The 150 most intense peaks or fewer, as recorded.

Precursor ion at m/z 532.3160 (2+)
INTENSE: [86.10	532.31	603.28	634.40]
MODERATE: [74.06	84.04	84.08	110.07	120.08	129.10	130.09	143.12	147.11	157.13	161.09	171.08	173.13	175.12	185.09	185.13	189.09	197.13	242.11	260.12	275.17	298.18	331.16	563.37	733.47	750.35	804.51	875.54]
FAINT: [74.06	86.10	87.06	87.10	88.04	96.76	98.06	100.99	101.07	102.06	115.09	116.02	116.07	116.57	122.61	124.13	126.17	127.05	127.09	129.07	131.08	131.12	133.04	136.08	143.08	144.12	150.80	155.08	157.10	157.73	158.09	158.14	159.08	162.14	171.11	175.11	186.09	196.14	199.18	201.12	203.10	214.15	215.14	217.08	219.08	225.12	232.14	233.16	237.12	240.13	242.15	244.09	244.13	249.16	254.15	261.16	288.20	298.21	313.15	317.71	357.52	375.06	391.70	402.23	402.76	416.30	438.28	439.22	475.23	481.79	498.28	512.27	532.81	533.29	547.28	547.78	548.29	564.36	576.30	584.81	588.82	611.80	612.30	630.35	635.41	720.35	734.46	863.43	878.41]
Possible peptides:
1. TSAAVAFLKR - very strong, 99%
PTMs: none
Molecular formula: C48H82N14O13
Calculated mass: 1062.6186 Da
Precursor mass error: -1.1 ppm
Share of listed intensity explained: 53%
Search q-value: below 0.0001
Measured neutral mass: 1062.617 Da
Annotated peaks:
- y1, 175.12
- y3, 416.30
- y4, 563.37
- y5, 634.40
- y5^2, 317.71
- y6, 733.47
- y7, 804.51
- y7^2, 402.76
- y8, 875.54
- y8^2, 438.28
- y9^2, 481.79
- b2, 189.09
- b3, 260.12
- b4, 331.16
- y1-17, 158.09
- b2-18, 171.08
- b3-18, 242.11
- b4-18, 313.15
- a1, 74.06
- a2, 161.09
- p^2, 532.31
- int AA-28, 115.09
- int SA-28, 131.08
- int AA, 143.08
- int AV-28, 143.12
- int SA, 159.08
- int AV, 171.11
- int FL-28, 233.16
- int AAV, 242.15
- int FL, 261.16
- imm K-17, 84.08
- imm L/I, 86.10
- imm F, 120.08
- imm L/I isotope, 87.10
- int AV-28 isotope, 144.12
- p^2 isotope, 532.81
- y5 isotope, 635.41

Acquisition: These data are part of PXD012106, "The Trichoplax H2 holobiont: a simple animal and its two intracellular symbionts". Sample source (organism): Trichoplax sp. H2. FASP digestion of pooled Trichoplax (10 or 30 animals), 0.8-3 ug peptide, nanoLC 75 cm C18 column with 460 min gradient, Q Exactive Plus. Sample details: material: whole animals. The protein sample was treated with trypsin for digestion. Peptide fragmentation: HCD.